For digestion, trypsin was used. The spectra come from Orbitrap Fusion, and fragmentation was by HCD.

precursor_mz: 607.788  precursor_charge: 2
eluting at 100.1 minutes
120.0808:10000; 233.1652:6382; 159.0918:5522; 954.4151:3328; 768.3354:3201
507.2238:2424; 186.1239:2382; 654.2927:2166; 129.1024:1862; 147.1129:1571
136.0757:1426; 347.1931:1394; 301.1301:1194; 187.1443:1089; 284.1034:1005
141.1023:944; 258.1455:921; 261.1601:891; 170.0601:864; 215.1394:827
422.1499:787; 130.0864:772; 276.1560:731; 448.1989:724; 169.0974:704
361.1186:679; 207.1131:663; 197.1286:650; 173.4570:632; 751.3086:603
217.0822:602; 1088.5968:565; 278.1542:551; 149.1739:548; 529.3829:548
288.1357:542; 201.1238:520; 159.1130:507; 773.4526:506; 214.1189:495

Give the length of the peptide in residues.
9 amino acid residues.

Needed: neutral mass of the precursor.
1213.561 Da, the result of (m/z minus 1.00728) times 2.

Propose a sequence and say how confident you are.
FLWNFC[+57.0215]AEK [confident, 99%]

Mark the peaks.
120.0808 (imm. F), 129.1024 (y1-H2O), 130.0864 (y1-NH3), 147.1129 (y1), 159.0918 (imm. W), 233.1652 (a2), 258.1455 (y2-H2O), 261.1601 (b2), 276.1560 (y2), 301.1301 (internal WN), 347.1931 (y3), 361.1186 (internal C[+57.0215]AE), 422.1499 (internal NFC[+57.0215]), 448.1989 (internal WNF), 507.2238 (y4), 654.2927 (y5), 751.3086 (y6-NH3), 768.3354 (y6), 954.4151 (y7)

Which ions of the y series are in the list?
y1, y2, y3, y4, y5, y6 and y7.